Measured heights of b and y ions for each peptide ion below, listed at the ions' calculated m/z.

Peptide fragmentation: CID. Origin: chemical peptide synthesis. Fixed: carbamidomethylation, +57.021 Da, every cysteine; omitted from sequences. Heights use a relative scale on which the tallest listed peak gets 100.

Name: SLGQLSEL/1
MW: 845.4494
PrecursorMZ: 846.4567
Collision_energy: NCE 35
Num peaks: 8
348.177 2 y3
386.203 17 b4
461.261 11 y4
499.287 50 b5
586.320 32 b6
589.319 7 y5
646.341 31 y6
715.362 100 b7

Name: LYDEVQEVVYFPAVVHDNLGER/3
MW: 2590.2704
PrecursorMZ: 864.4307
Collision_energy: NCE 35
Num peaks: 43
277.155 2 b2
352.172 1 y6 2+
361.183 2 y3
392.182 7 b3
420.702 3 y7 2+
470.236 3 y8 2+
474.267 3 y4
519.770 3 y9 2+
521.224 7 b4
555.289 3 y10 2+
588.310 8 y5
603.815 33 y11 2+
620.293 12 b5
677.349 41 y12 2+
703.337 7 y6
748.351 9 b6
758.881 100 y13 2+
808.415 74 y14 2+
840.396 27 y7
877.394 5 b7
922.471 64 y16 2+
939.464 14 y8
944.978 3 b16 2+
976.462 18 b8
986.500 55 y17 2+
1002.491 7 b17 2+
1036.034 49 y18 2+
1038.533 9 y9
1059.513 6 b18 2+
1075.531 17 b9
1100.555 21 y19 2+
1109.570 9 y10
1116.055 3 b19 2+
1144.565 3 b20 2+
1158.069 100 y20 2+
1206.623 18 y11
1209.087 6 b21 2+
1238.594 9 b10
1239.600 13 y21 2+
1353.691 4 y12
1385.662 4 b11
1516.754 2 y13
1553.752 2 b13

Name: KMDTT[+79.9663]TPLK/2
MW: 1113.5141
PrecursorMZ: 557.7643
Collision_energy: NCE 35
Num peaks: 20
238.612 2 b4 2+
260.143 13 b2
320.159 1 y5 2+
329.119 3 b5 2+
357.250 48 y3
370.683 16 y6 2+
375.170 21 b3
379.643 1 b6 2+
428.197 10 y7 2+
458.297 100 y4
476.217 43 b4
484.712 21 b8 2+
493.717 5 y8 2+
639.311 5 y5
657.231 15 b5
740.359 19 y6
758.279 13 b6
855.332 21 b7
968.416 18 b8
986.426 49 y8

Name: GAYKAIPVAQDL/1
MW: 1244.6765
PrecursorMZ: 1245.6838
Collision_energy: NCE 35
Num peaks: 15
375.187 1 y3
420.224 2 b4
446.225 4 y4
491.261 8 b5
604.345 42 b6
642.346 100 y6
701.398 3 b7
755.430 16 y7
800.466 20 b8
826.467 6 y8
871.504 31 b9
954.562 11 y9
999.562 27 b10
1114.589 48 b11
1117.625 12 y10

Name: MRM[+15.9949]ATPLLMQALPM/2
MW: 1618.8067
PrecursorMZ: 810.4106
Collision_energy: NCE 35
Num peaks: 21
247.111 17 y2
360.195 4 y3
435.184 1 b3
506.221 3 b4
531.269 5 b9 2+
559.291 4 y5
595.298 9 b10 2+
607.269 12 b5
630.817 100 b11 2+
687.359 87 b12 2+
690.331 4 y6
735.885 11 b13 2+
744.890 2 y13 2+
817.406 2 b7
930.490 10 b8
1013.552 10 y9
1061.530 10 b9
1114.600 2 y10
1189.589 4 b10
1260.626 9 b11
1373.710 79 b12

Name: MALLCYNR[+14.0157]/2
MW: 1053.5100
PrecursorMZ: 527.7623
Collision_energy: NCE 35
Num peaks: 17
189.135 9 y1
203.085 20 b2
303.178 9 y2
313.639 2 y4 2+
316.169 54 b3
370.181 2 y5 2+
426.723 47 y6 2+
429.253 24 b4
462.242 9 y7 2+
466.241 30 y3
589.284 13 b5
626.271 100 y4
739.356 67 y5
752.347 6 b6
852.440 38 y6
866.390 8 b7
923.477 8 y7

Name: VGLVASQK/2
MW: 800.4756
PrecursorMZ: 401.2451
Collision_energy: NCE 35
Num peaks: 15
147.113 14 y1
157.097 17 b2
270.181 50 b3
275.171 3 y2
323.200 38 y6 2+
351.711 3 y7 2+
362.203 25 y3
369.250 42 b4
433.241 100 y4
440.287 15 b5
527.319 2 b6
532.309 100 y5
645.393 58 y6
655.377 6 b7
702.414 48 y7

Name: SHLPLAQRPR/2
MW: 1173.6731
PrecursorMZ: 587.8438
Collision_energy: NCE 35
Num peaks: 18
175.119 3 y1
225.098 30 b2
272.172 9 y2
338.182 33 b3
419.256 18 y7 2+
428.273 3 y3
452.262 3 b8 2+
475.798 21 y8 2+
500.788 6 b9 2+
544.328 15 y9 2+
548.319 15 b5
556.331 100 y4
627.369 6 y5
740.453 3 y6
837.505 45 y7
903.516 9 b8
950.589 6 y8
1000.569 6 b9

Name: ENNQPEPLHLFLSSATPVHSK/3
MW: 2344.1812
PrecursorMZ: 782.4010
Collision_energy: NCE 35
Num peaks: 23
457.241 1 y9 2+
486.194 3 b4
513.783 1 y10 2+
567.325 8 y5
660.323 2 b11 2+
668.373 10 y6
712.290 2 b6
716.865 3 b12 2+
739.410 6 y7
760.381 2 b13 2+
817.457 9 y15 2+
826.442 5 y8
839.415 2 b15 2+
881.978 3 y16 2+
889.939 2 b16 2+
913.474 9 y9
922.427 2 b8
930.504 100 y17 2+
994.534 1 y18 2+
1026.558 4 y10
1051.555 5 y19 2+
1056.529 2 b19 2+
1173.626 1 y11

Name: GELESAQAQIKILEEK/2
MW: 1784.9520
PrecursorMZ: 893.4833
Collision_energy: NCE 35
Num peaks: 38
276.155 9 y2
300.155 5 b3
405.198 11 y3
429.198 8 b4
516.230 2 b5
518.282 43 y4
536.324 2 y9 2+
578.304 1 b11 2+
587.267 10 b6
600.353 8 y10 2+
631.366 34 y5
634.846 3 b12 2+
635.872 7 y11 2+
679.388 75 y12 2+
691.388 5 b13 2+
715.326 8 b7
743.909 48 y13 2+
755.909 4 b14 2+
759.461 58 y6
786.363 18 b8
800.451 100 y14 2+
820.430 12 b15 2+
864.973 19 y15 2+
872.545 34 y7
914.421 11 b9
1000.604 43 y8
1027.505 30 b10
1071.641 83 y9
1155.600 9 b11
1199.699 51 y10
1268.684 46 b12
1270.737 32 y11
1357.769 38 y12
1381.769 36 b13
1486.811 6 y13
1510.811 41 b14
1599.895 2 y14
1639.854 15 b15

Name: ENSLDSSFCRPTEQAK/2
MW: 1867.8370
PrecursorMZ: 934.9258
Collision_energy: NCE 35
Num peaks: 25
346.208 6 y3
559.236 8 b5
612.296 6 y10 2+
646.268 3 b6
647.280 6 b11 2+
655.812 100 y11 2+
673.352 25 y6
713.325 14 y12 2+
762.325 3 b13 2+
769.867 8 y13 2+
813.383 36 y14 2+
826.354 6 b14 2+
829.453 19 y7
861.873 19 b15 2+
870.404 50 y15 2+
989.483 17 y8
1136.552 14 y9
1196.500 17 b10
1223.584 17 y10
1310.616 42 y11
1394.600 6 b12
1425.643 11 y12
1523.643 14 b13
1651.702 6 b14
1722.739 8 b15